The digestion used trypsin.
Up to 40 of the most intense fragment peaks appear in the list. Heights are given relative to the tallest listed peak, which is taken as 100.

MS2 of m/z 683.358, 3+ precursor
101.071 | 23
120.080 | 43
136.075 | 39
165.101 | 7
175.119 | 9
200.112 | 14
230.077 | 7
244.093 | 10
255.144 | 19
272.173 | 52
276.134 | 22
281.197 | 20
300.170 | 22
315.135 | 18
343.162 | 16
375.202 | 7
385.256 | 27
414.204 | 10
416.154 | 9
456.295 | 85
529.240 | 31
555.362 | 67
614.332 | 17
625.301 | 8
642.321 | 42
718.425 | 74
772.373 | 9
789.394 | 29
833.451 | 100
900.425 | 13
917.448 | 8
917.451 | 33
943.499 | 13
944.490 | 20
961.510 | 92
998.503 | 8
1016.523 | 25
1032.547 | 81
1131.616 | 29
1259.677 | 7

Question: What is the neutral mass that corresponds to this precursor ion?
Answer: That works out to 2047.052 Da: (m/z − 1.00728) × 3.

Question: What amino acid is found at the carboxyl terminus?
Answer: It is arginine (R).

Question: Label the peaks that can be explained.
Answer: y1+ +R at 175.119, y2+ +P at 272.173, y3+ +L at 385.256, y4+ +A at 456.295, y5+ +V at 555.362, y6+ +Y at 718.425, y7+ +D at 833.451, y8+ +Q at 961.510, y9+ +A at 1032.547, y10+ +V at 1131.616, y11+ +Q at 1259.677, b2+ +LW at 300.170, b4+ +ND at 529.240, b5+ +I at 642.321, b6+ +F at 789.394, b7+ +Q at 917.451, b8+ +V at 1016.523, y2-NH3+ at 255.144, y8-H2O+ at 943.499, y8-NH3+ at 944.490, b5-NH3+ at 625.301, b6-NH3+ at 772.373, b7-NH3+ at 900.425, b8-H2O+ at 998.503, a5+ at 614.332, int. ND at 230.077, int. QD at 244.093, int. FQ at 276.134, int. NDI at 343.162, int. FQV at 375.202, int. WND at 416.154, imm. Q at 101.071, imm. F at 120.080, imm. Y at 136.075

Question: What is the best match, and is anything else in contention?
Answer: LWNDIFQVAQDYVALPR (firm, 99%)

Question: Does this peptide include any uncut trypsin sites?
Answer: Count: 0.

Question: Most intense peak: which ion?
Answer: The peak at m/z 833.451 is y7+: the last 7 residues (DYVALPR), charge 1+.

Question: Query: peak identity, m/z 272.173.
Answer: Peak m/z 272.173 -> y2+: the last 2 residues (PR), charge 1+.

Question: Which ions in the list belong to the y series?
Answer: y1, y2, y3, y4, y5, y6, y7, y8, y9, y10 and y11.